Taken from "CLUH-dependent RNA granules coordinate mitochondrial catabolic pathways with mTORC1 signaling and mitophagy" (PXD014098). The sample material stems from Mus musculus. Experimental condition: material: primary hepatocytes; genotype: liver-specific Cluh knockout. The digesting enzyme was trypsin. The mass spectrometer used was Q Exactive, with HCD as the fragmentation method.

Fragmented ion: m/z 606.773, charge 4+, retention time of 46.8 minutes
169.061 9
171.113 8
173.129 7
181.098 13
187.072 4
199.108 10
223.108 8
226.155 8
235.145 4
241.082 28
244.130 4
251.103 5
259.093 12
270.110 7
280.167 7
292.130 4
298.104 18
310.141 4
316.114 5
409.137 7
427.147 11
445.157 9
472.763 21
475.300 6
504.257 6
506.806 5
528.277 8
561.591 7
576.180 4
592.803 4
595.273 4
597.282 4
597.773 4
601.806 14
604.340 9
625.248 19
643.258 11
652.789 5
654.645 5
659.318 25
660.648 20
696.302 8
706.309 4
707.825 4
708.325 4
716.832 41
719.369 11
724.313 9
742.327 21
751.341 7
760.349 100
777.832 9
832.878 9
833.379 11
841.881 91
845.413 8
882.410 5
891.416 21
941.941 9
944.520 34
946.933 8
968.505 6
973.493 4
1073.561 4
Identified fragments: 760.349 = y13^2 | 841.881 = y14^2 | 716.832 = y12^2 | 944.520 = y8 | 241.082 = int. EE-H2O | 659.318 = y11^2 | 742.327 = b7 | 472.763 = y8^2 | 891.416 = y15^2 | 660.648 = y17^3 | 625.248 = b6-H2O | 298.104 = b3-H2O | 601.806 = y10^2 | 181.098 = int. PT-H2O | 259.093 = int. EE | 719.369 = y6 | 643.258 = b6 | 427.147 = b4-H2O | 833.379 = y14-H2O^2 M+1 | 199.108 = int. PT | 445.157 = b4 | 832.878 = y14-H2O^2 | 724.313 = b7-H2O | 604.340 = y5 | 169.061 = b2-H2O | 941.941 = y16^2 | 171.113 = int. PT-CO | 223.108 = int. YS-CO | 528.277 = y9-H2O^2 | 226.155 = int. PK | 751.341 = y13-H2O^2 | 561.591 = y14^3 | 475.300 = y4 | 316.114 = b3 | 251.103 = int. YS | 882.410 = y15-H2O^2 | 708.325 = y12-NH3^2 | 1073.561 = y9 | 244.130 = int. KD | 592.803 = y10-H2O^2 | 707.825 = y12-H2O^2 | 187.072 = b2
Likeliest peptide: EGEEPTVYSDDEEPKDETARK
Match confidence: 99%
Lower-ranked matches: none found
Formula: C100H154N26O44
Calculated monoisotopic mass: 2423.0612 Da
Bonds covered: 15 of 20
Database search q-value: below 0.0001
Protein match: Membrane-associated progesterone receptor component 1 (Pgrmc1, O55022)
Residues: 173-193
Measured neutral mass: 2423.063 Da
Order not fixed by the main ion series: E1-G2, P14-K15, T18-K21